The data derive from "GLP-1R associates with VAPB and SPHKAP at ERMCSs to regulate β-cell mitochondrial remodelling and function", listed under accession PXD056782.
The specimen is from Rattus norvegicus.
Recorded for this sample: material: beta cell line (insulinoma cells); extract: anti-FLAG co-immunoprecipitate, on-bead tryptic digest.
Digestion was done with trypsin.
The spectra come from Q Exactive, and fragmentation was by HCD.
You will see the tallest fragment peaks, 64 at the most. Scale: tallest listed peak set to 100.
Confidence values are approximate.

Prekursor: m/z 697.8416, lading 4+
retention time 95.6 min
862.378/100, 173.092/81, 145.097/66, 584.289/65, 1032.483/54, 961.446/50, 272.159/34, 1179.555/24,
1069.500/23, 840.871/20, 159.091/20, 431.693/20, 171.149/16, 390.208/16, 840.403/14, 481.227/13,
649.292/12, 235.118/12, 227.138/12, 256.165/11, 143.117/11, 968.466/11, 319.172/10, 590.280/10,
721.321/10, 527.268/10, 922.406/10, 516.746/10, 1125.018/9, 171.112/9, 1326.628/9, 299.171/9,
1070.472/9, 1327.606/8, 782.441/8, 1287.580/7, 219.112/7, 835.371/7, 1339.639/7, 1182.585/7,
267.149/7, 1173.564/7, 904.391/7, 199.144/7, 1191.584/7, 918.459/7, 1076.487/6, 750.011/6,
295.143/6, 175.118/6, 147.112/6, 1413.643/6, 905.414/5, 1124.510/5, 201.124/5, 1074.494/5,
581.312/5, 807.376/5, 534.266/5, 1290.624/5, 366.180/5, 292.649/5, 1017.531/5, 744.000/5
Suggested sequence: TAVVGIPHGLEDWSFFAVYDGHAGSR 99%
Formula: C128H182N34O37
Calculated monoisotopic mass: 2787.3405 Da
Cleavages seen: 15 of 25
Protein: Protein phosphatase 1B (Ppm1b, P35815)
Protein positions: 41-66
Taxon: Rattus norvegicus
Neutral mass: 2787.337 Da
Stretches of unproven order: T1-A2, V4-I6, P7-L10, E11-W13, Y19-D20, G24-S25
Ion assignments:
862.378/100 y(8), 173.092/81 b(2), 145.097/66 a(2), 584.289/65 y(6), 1032.483/54 y(10), 961.446/50 y(9), 272.159/34 b(3), 1179.555/24 y(11),
1069.500/23 none, 840.871/20 none, 159.091/20 imm(W), 431.693/20 y(8)^2, 171.149/16 internal VV-CO, 390.208/16 y(4), 840.403/14 none, 481.227/13 y(9)^2,
649.292/12 internal PHGLED, 235.118/12 internal PH, 227.138/12 none, 256.165/11 internal VVG, 143.117/11 internal AV-CO, 968.466/11 none, 319.172/10 y(3), 590.280/10 y(11)^2,
721.321/10 none, 527.268/10 y(5), 922.406/10 y(16)^2, 516.746/10 y(10)^2, 1125.018/9 y(20)^2+i, 171.112/9 internal AV, 1326.628/9 y(12), 299.171/9 none,
1070.472/9 none, 1327.606/8 none, 782.441/8 none, 1287.580/7 none, 219.112/7 internal FA, 835.371/7 none, 1339.639/7 none, 1182.585/7 none,
267.149/7 internal FF-CO, 1173.564/7 none, 904.391/7 none, 199.144/7 internal VV, 1191.584/7 none, 918.459/7 none, 1076.487/6 none, 750.011/6 y(20)^3,
295.143/6 internal FF, 175.118/6 y(1), 147.112/6 none, 1413.643/6 y(13), 905.414/5 none, 1124.510/5 y(20)^2, 201.124/5 none, 1074.494/5 none,
581.312/5 none, 807.376/5 none, 534.266/5 internal PHGLE, 1290.624/5 none, 366.180/5 internal FFA, 292.649/5 y(6)^2, 1017.531/5 none, 744.000/5 none